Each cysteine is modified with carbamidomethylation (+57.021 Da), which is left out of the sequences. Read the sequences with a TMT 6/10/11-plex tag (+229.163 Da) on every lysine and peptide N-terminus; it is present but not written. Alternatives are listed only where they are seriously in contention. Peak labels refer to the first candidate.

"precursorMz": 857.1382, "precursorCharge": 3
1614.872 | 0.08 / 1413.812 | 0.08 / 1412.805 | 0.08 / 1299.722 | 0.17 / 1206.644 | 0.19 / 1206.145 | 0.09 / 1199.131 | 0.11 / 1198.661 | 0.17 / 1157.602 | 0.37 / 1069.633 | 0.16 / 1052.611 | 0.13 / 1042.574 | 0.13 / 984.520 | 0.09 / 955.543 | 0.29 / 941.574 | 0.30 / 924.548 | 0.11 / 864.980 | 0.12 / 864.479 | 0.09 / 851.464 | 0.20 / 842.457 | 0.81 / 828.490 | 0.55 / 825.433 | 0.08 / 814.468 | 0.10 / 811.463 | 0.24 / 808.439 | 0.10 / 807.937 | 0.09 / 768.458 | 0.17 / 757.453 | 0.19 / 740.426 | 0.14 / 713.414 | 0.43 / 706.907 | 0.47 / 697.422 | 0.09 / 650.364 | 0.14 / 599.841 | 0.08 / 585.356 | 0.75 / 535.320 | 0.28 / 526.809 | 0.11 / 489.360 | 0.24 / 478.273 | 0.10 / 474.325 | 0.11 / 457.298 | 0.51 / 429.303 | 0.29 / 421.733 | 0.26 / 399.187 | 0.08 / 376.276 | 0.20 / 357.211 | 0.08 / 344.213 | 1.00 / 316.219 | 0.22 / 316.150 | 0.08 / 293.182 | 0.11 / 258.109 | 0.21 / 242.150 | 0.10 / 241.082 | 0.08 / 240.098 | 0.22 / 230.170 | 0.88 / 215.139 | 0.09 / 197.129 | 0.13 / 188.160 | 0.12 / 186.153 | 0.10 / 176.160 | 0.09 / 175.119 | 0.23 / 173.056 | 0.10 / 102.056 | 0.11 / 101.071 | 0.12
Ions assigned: 101.071 [imm. Q], 102.056 [imm. E], 175.119 [y1], 197.129 [LT-H2O internal], 215.139 [LT internal], 230.170 [whole tag], 240.098 [AE[Dehydrated]G internal], 242.150 [LQ internal], 258.109 [QE internal], 316.150 [ISD internal], 316.219 [a1], 344.213 [b1], 429.303 [a2], 457.298 [b2], 526.809 [y8-NH3^2], 535.320 [y8^2], 585.356 [b3], 599.841 [y9^2], 650.364 [y10^2], 706.907 [y11^2], 713.414 [b4], 740.426 [y5-NH3], 757.453 [y5], 807.937 [y13^2], 808.439 [y13^2 M+1], 811.463 [y6-NH3], 814.468 [a5], 825.433 [b5-NH3], 828.490 [y6], 842.457 [b5], 851.464 [parent-NH3^3], 864.479 [y14^2], 864.980 [y14^2 M+1], 924.548 [y7-NH3], 941.574 [y7], 955.543 [b6], 984.520 [y16-NH3^2], 1042.574 [b7], 1052.611 [y8-NH3], 1069.633 [y8], 1157.602 [b8], 1299.722 [y10], 1412.805 [y11], 1413.812 [y11 M+1], 1614.872 [y13]
Plausible peptides:
1. NLQQEISDLTEQIAE[Dehydrated]GGKR | 85%
Molecular formula: C104[13C]8H187N29[15N]2O37; Calculated mass: 2568.3913 Da; Share of listed intensity explained: 82%; Cleavages seen: 15 of 18

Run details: The sample originates from Mus musculus. Sample details: strain: C57BL/6 background; material: tibialis anterior muscle; health: mixed: healthy and Duchenne muscular dystrophy models; time: 16 weeks of age; multiplexed genotypes: wild type, mdx, mdx52 (3 mice each); fraction: IEF fraction 66. Cleavage enzyme: trypsin. Recorded with HCD fragmentation (instrument: Q Exactive).